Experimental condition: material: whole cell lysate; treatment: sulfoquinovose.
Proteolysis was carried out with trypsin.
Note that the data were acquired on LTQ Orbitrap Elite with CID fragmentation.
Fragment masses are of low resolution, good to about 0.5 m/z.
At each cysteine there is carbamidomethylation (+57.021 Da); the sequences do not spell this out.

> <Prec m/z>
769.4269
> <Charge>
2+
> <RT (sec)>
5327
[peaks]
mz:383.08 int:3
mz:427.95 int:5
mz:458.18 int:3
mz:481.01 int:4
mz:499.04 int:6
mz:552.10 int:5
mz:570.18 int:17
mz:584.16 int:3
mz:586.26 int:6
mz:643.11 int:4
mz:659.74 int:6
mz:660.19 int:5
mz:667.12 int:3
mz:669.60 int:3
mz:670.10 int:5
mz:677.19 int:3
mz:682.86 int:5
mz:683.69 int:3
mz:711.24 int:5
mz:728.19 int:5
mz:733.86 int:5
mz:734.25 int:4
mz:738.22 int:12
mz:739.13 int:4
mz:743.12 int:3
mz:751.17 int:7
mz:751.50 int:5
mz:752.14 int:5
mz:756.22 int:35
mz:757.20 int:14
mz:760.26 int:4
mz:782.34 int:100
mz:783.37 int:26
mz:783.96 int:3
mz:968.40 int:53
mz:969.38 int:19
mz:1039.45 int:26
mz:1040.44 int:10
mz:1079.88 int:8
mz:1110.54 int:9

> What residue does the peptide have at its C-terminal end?
Arginine, written R.

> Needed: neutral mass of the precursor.
Neutral mass = 2 × (m/z − 1.00728) = 1536.839 Da.

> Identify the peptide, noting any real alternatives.
ALGDAAAWPVQGLIR
ID confidence: 0.99
Lower-ranked matches: n/a

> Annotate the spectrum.
* 458.18 = y4
* 586.26 = y5
* 782.34 = y7
* 968.40 = y8
* 1039.45 = y9
* 1110.54 = y10
* 677.19 = y13^2
* 733.86 = y14^2
* 427.95 = b5
* 499.04 = b6
* 570.18 = b7
* 756.22 = b8
* 481.01 = b6-H2O
* 552.10 = b7-H2O
* 738.22 = b8-H2O
* 728.19 = a8
* 760.26 = prec-H2O^2
* 739.13 = b8-H2O isotope
* 757.20 = b8 isotope
* 783.37 = y7 isotope
* 969.38 = y8 isotope
* 1040.44 = y9 isotope

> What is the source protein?
NADH-quinone oxidoreductase subunit NuoF (nuoF, A0ACD5F8I1, Rhizobium leguminosarum), residues 392 to 406 (shared; other genes: 2).